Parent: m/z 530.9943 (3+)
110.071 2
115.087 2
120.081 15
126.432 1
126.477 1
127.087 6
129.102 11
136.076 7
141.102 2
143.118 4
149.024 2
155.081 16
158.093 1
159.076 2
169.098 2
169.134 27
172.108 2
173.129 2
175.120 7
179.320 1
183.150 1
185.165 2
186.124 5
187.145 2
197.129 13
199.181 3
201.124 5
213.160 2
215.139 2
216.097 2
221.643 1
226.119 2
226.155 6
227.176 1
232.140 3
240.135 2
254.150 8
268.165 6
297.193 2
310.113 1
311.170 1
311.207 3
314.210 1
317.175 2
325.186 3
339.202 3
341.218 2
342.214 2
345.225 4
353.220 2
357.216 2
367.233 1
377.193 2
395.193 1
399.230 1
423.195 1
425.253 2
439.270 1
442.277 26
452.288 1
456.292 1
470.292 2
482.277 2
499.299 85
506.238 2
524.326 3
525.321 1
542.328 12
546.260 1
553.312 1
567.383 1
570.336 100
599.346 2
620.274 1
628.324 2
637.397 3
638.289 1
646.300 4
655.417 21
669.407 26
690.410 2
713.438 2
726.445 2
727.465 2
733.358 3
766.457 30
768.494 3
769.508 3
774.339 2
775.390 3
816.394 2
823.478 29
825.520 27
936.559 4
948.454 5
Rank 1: GKGVTVLLGPVAGPLGR
Conf.: high
Mods: none; Explained intensity: 79%; Backbone bonds with an ion: 13 of 16; Protein match: Beta-glucosidase cel3A (SMACR_04515, A0A8S8ZR20)
Fragment annotation: 127.087: GP-CO internal | 155.081: GP internal | 158.093: y1-NH3+ | 169.098: b2-NH3+ | 169.134: PV-CO internal | 173.129: VT-CO internal | 175.120: y1+ | 185.165: VL-CO internal | 186.124: b2+ | 197.129: PV internal | 199.181: LL-CO internal | 201.124: VT internal | 213.160: VL internal | 221.643: y4++ | 226.119: b3-NH3+ | 227.176: LL internal | 232.140: y2+ | 254.150: GPV internal | 268.165: LGP internal | 325.186: b4-NH3+ | 339.202: AGPL internal | 342.214: b4+ | 345.225: y3+ | 367.233: LGPV internal | 425.253: b5-H2O+ | 442.277: y4+ | 482.277: y5-NH3+ | 499.299: y5+ | 525.321: y11++ | 542.328: b6+ | 553.312: y6-NH3+ | 570.336: y6+ | 637.397: b7-H2O+ | 655.417: b7+ | 669.407: y7+ | 766.457: y8+ | 768.494: b8+ | 823.478: y9+ | 825.520: b9+ | 936.559: y10+

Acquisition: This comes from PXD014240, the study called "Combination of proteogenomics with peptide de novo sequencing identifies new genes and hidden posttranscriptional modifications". The sample derives from Sordaria macrospora. Experimental condition: strain: R19027 (wild type); genotype: wild type; genome: PRJNA391581; material: mycelium; time: 7 days; medium: BMM liquid medium; method: trypsin digestion, pH 8. Peptides were produced with trypsin as the protease.